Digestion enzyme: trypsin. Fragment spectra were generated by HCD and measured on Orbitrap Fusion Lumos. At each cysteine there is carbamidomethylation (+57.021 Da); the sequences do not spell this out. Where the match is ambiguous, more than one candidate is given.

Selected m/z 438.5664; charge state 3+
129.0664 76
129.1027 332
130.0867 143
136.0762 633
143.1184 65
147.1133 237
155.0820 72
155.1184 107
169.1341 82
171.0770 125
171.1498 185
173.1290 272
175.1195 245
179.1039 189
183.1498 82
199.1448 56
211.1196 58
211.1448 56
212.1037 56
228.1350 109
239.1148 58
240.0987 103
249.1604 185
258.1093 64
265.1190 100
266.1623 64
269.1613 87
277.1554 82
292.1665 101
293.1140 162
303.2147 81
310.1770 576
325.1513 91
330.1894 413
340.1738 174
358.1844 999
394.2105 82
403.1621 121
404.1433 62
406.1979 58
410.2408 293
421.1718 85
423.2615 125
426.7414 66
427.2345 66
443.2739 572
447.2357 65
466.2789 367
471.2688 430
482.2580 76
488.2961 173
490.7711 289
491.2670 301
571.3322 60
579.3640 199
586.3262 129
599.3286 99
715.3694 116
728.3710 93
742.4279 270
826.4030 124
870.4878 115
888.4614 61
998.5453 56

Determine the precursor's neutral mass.
Using (m/z − 1.00728) × 3, the mass is 1312.677 Da.

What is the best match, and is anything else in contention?
RGGSIQQ(deam)YIYK
Match confidence: near certain, 99%

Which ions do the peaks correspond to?
358.1844 = b4; 136.0762 = imm Y; 310.1770 = y2; 443.2739 = a5; 471.2688 = b5; 330.1894 = a4; 129.1027 = y1-H2O; 147.1133 = y1; 340.1738 = b4-H2O; 130.0867 = y1-NH3; 586.3262 = y4; 423.2615 = y3; 826.4030 = y6-NH3; 715.3694 = y5; 292.1665 = y2-H2O; 599.3286 = b6; 728.3710 = b7; 421.1718 = int QQ(deam)Y; 571.3322 = a6; 406.1979 = int Q(deam)YI

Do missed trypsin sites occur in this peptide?
n = 1; after R1.